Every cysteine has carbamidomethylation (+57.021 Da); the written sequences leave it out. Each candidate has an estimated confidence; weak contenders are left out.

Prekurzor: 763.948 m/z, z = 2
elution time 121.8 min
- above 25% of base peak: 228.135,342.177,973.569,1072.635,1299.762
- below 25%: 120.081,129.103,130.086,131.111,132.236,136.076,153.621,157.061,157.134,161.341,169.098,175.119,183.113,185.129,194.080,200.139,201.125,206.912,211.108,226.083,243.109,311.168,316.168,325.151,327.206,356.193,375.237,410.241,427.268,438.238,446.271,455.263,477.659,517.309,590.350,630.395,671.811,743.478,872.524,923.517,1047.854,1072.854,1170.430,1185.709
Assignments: 157.134 = internal-IA-CO; 175.119 = y1; 183.113 = internal-VT-H2O; 185.129 = internal-IA; 200.139 = a2; 201.125 = internal-VT; 211.108 = b2-NH3; 228.135 = b2; 243.109 = internal-QN; 325.151 = b3-NH3; 327.206 = internal-NIV; 342.177 = b3; 356.193 = internal-QNI; 375.237 = y3; 427.268 = a4; 438.238 = b4-NH3; 446.271 = y4; 455.263 = b4; 517.309 = y5; 630.395 = y6; 743.478 = y7; 872.524 = y8; 973.569 = y9; 1072.635 = y10; 1185.709 = y11; 1299.762 = y12
Shortlist: {"VQNIVTEIIAASIR": "99%"}
Modifications: none | Elemental formula: C67H119N19O21 | Calculated monoisotopic mass: 1525.8828 Da | Bonds covered: 11 of 13 | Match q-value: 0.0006 | Residues whose order the peaks leave open: V1-Q2, S12-I13

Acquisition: Sample details: organism: Clostridium kluyveri-dominated enrichment culture; material: cell pellet; medium: mineral medium. Protease for the digest: trypsin. These are HCD spectra acquired on Q Exactive.